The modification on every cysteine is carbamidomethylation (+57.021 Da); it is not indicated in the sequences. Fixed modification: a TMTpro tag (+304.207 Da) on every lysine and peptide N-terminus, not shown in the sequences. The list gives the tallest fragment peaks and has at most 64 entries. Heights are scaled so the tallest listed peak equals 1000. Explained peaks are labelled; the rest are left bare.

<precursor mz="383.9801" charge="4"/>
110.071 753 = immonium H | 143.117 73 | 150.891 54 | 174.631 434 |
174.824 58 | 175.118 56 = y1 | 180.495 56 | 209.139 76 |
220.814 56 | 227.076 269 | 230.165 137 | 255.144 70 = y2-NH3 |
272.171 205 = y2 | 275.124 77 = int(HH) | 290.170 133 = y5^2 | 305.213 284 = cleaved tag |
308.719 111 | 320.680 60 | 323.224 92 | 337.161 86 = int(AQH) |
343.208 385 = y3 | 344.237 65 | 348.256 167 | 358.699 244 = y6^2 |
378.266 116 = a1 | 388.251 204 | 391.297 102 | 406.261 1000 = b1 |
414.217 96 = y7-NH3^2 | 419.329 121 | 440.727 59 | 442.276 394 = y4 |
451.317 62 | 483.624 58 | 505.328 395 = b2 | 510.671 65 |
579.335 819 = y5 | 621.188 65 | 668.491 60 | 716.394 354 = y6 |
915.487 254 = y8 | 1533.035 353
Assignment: TVIAQHHVAPR
Probability correct: 99%
Alternatives: n/a
PTMs: only the fixed ones | Molecular formula: C62[13C]7H114N20[15N]2O17 | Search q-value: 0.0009 | Source protein: F-box only protein 50 (Nccrp1, D3ZQ18) | Organism: Rattus norvegicus | Stretches of unproven order: A4-Q5

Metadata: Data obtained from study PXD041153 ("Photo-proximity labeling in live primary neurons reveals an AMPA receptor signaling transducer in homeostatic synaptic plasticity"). Biological source: Rattus norvegicus. The sample: material: primary neurons. Proteins were proteolysed with trypsin. Instrument | Orbitrap Exploris 480. Peaks come from MaxQuant's processed lists, in which most multiply charged fragments are given as 1+.